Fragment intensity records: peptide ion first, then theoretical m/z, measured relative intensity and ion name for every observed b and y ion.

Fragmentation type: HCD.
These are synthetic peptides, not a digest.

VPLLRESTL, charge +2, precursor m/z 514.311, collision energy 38
132.102 16 y(1)
197.128 10 b(2)
233.150 7 y(2)
310.213 2 b(3)
464.777 26 y(8)(2+)
605.325 20 y(5)
718.409 88 y(6)
795.472 4 b(7)
831.493 100 y(7)
896.520 2 b(8)
928.546 61 y(8)

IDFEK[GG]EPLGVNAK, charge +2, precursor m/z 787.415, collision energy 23
147.113 13 y(1)
218.150 7 y(2)
229.118 6 b(2)
332.193 26 y(3)
376.187 4 b(3)
431.261 6 y(4)
488.283 29 y(5)
505.229 12 b(4)
535.304 8 y(9)(2+)
599.825 12 y(10)(2+)
601.367 3 y(6)
673.359 100 y(11)(2+)
678.843 5 b(11)(2+)
698.420 86 y(7)
714.362 4 b(12)(2+)
730.873 44 y(12)(2+)
747.367 34 b(5)
827.462 49 y(8)
876.410 52 b(6)
973.463 3 b(7)
1069.600 24 y(9)
1086.547 18 b(8)
1143.568 3 b(9)
1198.643 6 y(10)
1242.636 16 b(10)
1345.711 4 y(11)
1356.679 6 b(11)
1427.717 4 b(12)

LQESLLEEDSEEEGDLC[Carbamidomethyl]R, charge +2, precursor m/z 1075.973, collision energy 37
175.119 34 y(1)
242.150 83 b(2)
335.150 20 y(2)
371.193 25 b(3)
448.234 100 y(3)
458.225 17 b(4)
563.261 5 y(4)
571.309 5 b(5)
620.282 50 y(5)
749.325 35 y(6)
878.367 29 y(7)
1007.410 13 y(8)
1094.442 87 y(9)
1209.469 49 y(10)
1338.511 44 y(11)
1467.554 44 y(12)
1580.638 57 y(13)
1693.722 11 y(14)
1780.754 3 y(15)

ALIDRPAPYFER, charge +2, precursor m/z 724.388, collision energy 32
175.119 57 y(1)
185.128 17 b(2)
298.213 6 b(3)
304.162 3 y(2)
413.239 3 b(4)
417.745 4 b(8)(2+)
440.222 4 y(7)(2+)
451.230 3 y(3)
518.272 100 y(8)(2+)
569.341 24 b(5)
575.786 5 y(9)(2+)
614.293 2 y(4)
632.328 6 y(10)(2+)
688.870 3 y(11)(2+)
711.346 15 y(5)
737.430 18 b(7)
782.383 5 y(6)
879.436 72 y(7)
997.547 17 b(9)
1144.615 8 b(10)
1273.658 15 b(11)

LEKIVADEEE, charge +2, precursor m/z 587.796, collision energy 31
148.060 100 y(1)
243.134 24 b(2)
277.103 28 y(2)
371.229 14 b(3)
385.226 10 b(7)(2+)
406.146 8 y(3)
449.748 7 b(8)(2+)
484.313 37 b(4)
514.269 3 b(9)(2+)
521.173 6 y(4)
583.381 42 b(5)
592.210 12 y(5)
654.419 24 b(6)
691.278 5 y(6)
769.445 24 b(7)
804.362 4 y(7)
898.488 36 b(8)
932.457 21 y(8)
1027.531 24 b(9)
1061.500 7 y(9)

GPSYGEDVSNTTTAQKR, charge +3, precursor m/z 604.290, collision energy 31
155.081 28 b(2)
175.119 8 y(1)
242.114 28 b(3)
302.182 4 y(5)(2+)
303.214 4 y(2)
352.706 4 y(6)(2+)
403.230 4 y(7)(2+)
405.177 3 b(4)
431.272 7 y(3)
460.251 4 y(8)(2+)
462.198 1 b(5)
502.310 13 y(4)
503.767 15 y(9)(2+)
553.302 13 y(10)(2+)
603.357 28 y(5)
610.815 22 y(11)(2+)
675.336 19 y(12)(2+)
703.847 100 y(13)(2+)
706.268 5 b(7)
785.379 49 y(14)(2+)
805.453 16 y(7)
828.895 70 y(15)(2+)
892.368 2 b(9)
919.496 13 y(8)
1006.528 33 y(9)
1105.596 4 y(10)
1220.623 4 y(11)
1406.687 2 y(13)

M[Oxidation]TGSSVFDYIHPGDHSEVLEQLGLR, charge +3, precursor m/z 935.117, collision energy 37
175.119 17 y(1)
249.090 40 b(2)
306.112 4 b(3)
345.224 6 y(3)
586.367 17 y(5)
676.303 14 b(12)(2+)
715.410 12 y(6)
726.876 4 y(13)(2+)
775.402 68 y(14)(2+)
828.494 21 y(7)
843.932 16 y(15)(2+)
900.474 5 y(16)(2+)
927.562 16 y(8)
982.005 6 y(17)(2+)
1039.519 5 y(18)(2+)
1056.605 14 y(9)
1113.053 17 y(19)(2+)
1143.637 36 y(10)
1280.696 51 y(11)
1395.723 4 y(12)
1452.744 14 y(13)
1549.797 100 y(14)
1686.856 12 y(15)